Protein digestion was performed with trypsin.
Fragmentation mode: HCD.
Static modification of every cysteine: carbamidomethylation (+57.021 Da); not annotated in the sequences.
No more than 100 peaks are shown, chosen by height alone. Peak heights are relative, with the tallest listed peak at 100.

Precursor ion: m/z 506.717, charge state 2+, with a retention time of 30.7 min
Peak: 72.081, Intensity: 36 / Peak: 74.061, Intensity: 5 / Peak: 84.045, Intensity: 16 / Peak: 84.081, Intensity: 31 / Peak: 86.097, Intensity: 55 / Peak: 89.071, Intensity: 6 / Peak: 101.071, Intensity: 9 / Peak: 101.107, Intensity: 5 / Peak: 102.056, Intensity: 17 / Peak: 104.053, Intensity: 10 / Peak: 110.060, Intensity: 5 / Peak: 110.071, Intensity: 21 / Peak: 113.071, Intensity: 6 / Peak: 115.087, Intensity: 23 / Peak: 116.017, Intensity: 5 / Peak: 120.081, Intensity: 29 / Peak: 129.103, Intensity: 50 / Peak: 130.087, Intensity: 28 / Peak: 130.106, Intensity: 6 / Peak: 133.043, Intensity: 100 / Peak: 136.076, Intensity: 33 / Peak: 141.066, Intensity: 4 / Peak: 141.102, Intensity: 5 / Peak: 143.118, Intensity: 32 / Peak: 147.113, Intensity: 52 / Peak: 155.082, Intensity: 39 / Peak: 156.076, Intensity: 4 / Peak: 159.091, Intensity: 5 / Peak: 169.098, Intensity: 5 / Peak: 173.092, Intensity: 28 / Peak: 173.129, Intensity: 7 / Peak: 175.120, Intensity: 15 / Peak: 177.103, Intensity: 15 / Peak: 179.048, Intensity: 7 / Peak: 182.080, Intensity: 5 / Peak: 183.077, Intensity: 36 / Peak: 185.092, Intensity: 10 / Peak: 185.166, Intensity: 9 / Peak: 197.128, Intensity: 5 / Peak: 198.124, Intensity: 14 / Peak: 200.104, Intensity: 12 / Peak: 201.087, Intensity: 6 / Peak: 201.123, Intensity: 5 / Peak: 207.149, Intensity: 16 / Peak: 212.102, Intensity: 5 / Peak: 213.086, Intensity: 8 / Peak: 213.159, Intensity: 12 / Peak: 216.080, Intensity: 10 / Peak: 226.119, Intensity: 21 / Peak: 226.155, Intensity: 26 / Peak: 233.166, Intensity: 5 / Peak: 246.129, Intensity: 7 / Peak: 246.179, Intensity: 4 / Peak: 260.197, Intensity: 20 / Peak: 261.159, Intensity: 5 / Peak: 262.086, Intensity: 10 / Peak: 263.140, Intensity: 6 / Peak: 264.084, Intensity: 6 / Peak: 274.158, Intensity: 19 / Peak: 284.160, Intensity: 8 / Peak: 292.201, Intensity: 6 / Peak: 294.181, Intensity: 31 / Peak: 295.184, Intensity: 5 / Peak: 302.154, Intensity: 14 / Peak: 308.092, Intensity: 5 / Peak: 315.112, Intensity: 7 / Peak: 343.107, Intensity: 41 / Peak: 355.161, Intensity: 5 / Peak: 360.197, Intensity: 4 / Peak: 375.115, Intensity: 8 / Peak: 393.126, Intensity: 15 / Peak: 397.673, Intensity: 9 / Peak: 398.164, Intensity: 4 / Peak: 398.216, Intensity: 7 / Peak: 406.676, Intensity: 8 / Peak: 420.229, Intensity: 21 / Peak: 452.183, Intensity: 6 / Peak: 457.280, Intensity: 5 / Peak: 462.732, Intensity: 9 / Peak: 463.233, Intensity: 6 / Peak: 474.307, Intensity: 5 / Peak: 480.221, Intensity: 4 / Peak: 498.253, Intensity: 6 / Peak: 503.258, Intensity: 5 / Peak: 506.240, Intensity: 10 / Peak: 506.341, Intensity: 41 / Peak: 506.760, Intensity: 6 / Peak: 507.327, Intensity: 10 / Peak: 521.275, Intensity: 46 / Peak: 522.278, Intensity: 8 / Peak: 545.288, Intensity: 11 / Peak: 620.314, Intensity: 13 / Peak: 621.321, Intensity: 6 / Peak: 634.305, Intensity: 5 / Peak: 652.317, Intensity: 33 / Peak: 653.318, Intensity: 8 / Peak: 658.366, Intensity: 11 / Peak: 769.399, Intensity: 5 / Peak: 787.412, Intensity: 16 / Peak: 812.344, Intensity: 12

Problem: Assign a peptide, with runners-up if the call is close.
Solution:
- EACMTCLK, 99%

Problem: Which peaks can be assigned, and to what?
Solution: 74.061 immonium T, 84.045 immonium E-H2O, 84.081 immonium K-NH3, 86.097 immonium L/I, 101.107 immonium K, 102.056 a1, 104.053 immonium M, 129.103 y1-H2O, 130.087 y1-NH3, 130.106 y1-H2O M+1, 133.043 immonium C(cam), 147.113 y1, 173.092 a2, 183.077 b2-H2O, 201.087 b2, 260.197 y2, 343.107 b3-H2O, 375.115 int(CMT-H2O), 393.126 int(CMT), 397.673 y6-H2O++, 398.164 y6-NH3++, 406.676 y6++, 420.229 y3, 521.275 y4, 522.278 y4 M+1, 634.305 y5-H2O, 652.317 y5, 653.318 y5 M+1, 812.344 y6

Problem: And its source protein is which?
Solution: Haptoglobin-like protein (s-oat, Q98983, Leucoraja erinaceus), residues 179 to 186.